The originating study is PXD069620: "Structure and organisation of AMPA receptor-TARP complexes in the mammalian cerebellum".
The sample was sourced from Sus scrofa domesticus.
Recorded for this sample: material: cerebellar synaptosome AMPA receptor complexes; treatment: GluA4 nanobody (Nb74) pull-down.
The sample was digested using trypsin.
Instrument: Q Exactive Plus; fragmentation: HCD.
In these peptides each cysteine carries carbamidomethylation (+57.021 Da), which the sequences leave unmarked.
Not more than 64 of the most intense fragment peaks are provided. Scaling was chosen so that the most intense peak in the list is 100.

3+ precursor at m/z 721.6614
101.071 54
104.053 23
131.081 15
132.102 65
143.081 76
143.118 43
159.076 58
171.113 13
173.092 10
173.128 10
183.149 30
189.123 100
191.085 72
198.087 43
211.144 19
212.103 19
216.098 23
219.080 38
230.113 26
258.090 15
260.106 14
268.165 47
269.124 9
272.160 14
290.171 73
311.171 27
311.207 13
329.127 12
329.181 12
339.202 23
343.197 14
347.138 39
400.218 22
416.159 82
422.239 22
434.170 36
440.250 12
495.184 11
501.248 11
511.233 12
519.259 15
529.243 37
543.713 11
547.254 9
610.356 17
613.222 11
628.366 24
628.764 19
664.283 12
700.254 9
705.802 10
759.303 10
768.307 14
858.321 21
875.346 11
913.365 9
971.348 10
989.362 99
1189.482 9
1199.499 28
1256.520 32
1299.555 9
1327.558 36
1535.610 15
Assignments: y1 +L 132.102, y2 +G 189.123, y3 +T 290.171, y7 628.366, b2 +SM 219.080, b3 +Q 347.138, b4 +S 434.170, b5 +I 547.254, b14 1535.610, b14++ 768.307, y2-H2O 171.113, y3-H2O 272.160, y4-H2O 343.197, y5-H2O 400.218, y7-H2O 610.356, b3-H2O 329.127, b4-H2O 416.159, b5-H2O 529.243, b14-H2O++ 759.303, a2 191.085, a5 519.259, int(TG-CO) 131.081, int(TG) 159.076, int(AT) 173.092, int(IP-CO) 183.149, int(QS-H2O) 198.087, int(IP) 211.144, int(GAT-H2O) 212.103, int(QS) 216.098, int(GAT) 230.113, int(PC) 258.090, int(MQ) 260.106, int(PLG) 268.165, int(QSI-H2O) 311.171, int(QSI) 329.181, int(PLGA) 339.202, int(PLGAT) 440.250, int(PCMSH) 613.222, int(PCMSHS) 700.254, Q immonium 101.071, M immonium 104.053
Potential peptides:
1. SMQSIPCMSHSTGMPLGATGL	0.90
PTMs: only the fixed ones
Formula: C88H147N25O30S4
Intensity explained: 70%
Cleavages seen: 8 of 20
Observed mass: 2161.962 Da
Order not fixed by the main ion series: S1-M2, P6-M14, P15-A18